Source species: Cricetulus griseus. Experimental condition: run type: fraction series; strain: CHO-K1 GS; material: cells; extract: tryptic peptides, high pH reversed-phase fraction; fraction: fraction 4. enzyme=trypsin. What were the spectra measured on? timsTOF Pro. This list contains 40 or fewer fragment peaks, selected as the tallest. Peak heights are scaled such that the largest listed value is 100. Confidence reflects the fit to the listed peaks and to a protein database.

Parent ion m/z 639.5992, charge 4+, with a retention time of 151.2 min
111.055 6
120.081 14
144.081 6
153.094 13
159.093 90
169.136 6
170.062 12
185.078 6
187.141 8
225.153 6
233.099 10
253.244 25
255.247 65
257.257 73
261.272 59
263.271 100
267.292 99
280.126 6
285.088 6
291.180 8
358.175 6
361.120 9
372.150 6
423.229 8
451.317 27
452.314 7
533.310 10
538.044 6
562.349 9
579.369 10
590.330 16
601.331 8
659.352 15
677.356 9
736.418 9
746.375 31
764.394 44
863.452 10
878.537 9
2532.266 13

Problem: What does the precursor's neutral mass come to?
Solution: Computed: 2554.368 Da. Method: (m/z − 1.00728) × 4.

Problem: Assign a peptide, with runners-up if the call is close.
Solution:
1. [TMTpro]-PMGSSVLDQQLGC[Carbamidomethyl]LWQK[TMTpro] (99%)

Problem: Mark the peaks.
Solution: 159.09 imm(W) | 372.15 internal-DQQ | 451.32 y1 | 533.31 b2 | 562.35 y2-NH3 | 579.37 y2 | 590.33 b3 | 659.35 b4-H2O | 677.36 b4 | 746.38 b5-H2O | 764.39 b5 | 863.45 b6 | 878.54 y4

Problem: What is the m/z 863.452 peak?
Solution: The annotation at m/z 863.452 is b6, which stands for the first 6 residues (PMGSSV), charge 1+.

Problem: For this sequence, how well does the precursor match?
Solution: Expected m/z 639.5956; deviation +5.6 ppm.

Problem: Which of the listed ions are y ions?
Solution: y1, y2 and y4.

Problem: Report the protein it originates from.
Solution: Solute carrier family 2, facilitated glucose transporter member 9-like protein (H671_1g3114, A0A061IHI2), residues 264 to 280; the same sequence is also encoded elsewhere (other genes: 3).